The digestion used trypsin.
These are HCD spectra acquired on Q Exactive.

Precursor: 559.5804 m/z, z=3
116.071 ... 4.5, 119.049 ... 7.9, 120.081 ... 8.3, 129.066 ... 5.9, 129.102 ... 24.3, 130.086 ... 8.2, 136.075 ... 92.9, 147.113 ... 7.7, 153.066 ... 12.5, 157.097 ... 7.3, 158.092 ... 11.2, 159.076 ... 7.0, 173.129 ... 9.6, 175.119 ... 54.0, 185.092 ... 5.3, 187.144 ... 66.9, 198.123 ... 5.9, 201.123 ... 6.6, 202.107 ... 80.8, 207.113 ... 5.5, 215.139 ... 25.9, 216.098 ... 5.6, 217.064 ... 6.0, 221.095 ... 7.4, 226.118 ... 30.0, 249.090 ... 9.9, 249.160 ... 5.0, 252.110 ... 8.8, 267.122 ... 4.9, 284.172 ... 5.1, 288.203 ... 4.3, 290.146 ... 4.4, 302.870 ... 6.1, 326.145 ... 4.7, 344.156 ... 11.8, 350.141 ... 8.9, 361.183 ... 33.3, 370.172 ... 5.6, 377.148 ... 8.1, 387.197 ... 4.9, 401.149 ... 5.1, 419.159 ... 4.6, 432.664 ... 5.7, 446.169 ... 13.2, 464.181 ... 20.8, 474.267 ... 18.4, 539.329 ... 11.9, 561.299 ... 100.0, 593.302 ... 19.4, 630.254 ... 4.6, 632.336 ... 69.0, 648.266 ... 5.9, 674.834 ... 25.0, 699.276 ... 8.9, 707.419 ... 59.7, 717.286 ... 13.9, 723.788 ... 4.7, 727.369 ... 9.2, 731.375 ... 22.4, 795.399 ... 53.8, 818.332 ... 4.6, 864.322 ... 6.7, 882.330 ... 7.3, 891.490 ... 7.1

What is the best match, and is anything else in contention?
  M[+15.9949]TQSPSSM[+15.9949]YASLGER - 99%

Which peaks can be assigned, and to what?
136.075 -> immonium Y, 158.092 -> y1-NH3, 159.076 -> int(AS), 173.129 -> int(SL-CO), 175.119 -> y1, 185.092 -> b2-CH4SO, 201.123 -> int(SL), 216.098 -> int(QS), 221.095 -> a2, 249.090 -> b2, 344.156 -> y3-NH3, 361.183 -> y3, 377.148 -> b3, 419.159 -> int(PSSM[+15.9949]), 446.169 -> b4-H2O, 464.181 -> b4, 474.267 -> y4, 561.299 -> y5, 630.254 -> b6-H2O, 632.336 -> y6, 648.266 -> b6, 717.286 -> b7-H2O, 795.399 -> y7, 818.332 -> b8-CH4SO, 864.322 -> b8-H2O, 882.330 -> b8

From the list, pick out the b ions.
b2, b3, b4, b6 and b8.